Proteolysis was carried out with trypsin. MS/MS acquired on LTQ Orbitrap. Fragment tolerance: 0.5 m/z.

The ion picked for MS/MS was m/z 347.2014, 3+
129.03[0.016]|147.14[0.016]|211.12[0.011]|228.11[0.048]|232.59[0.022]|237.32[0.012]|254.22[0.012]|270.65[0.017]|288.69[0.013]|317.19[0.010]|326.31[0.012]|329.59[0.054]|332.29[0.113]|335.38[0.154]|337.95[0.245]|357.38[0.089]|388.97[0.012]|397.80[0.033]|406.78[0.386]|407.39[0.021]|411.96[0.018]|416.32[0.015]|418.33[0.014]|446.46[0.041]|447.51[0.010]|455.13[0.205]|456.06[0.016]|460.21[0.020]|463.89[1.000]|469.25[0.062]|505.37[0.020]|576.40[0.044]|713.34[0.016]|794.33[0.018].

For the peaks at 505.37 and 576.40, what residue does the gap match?
A residue mass of 71.04, that of alanine (A), matches the observed gap of 71.03.

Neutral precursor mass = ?
Neutral mass: 1038.582 Da; formula: (m/z − 1.00728) × 3.

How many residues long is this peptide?
Residue count: 10.

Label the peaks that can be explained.
y5 505.37, y6 +A 576.40, y7++ +H 357.38, y8++ +V 406.78, y9++ +N 463.89, y9-H2O++ or y9-NH3++ 455.13

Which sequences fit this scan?
1) INVHASTAVK [0.99]

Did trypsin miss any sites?
None.

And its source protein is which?
BP28 C-terminal domain-containing protein (OsJ_15679, B9FGF9), residues 1109 to 1118; it is shared, with other genes numbering 1.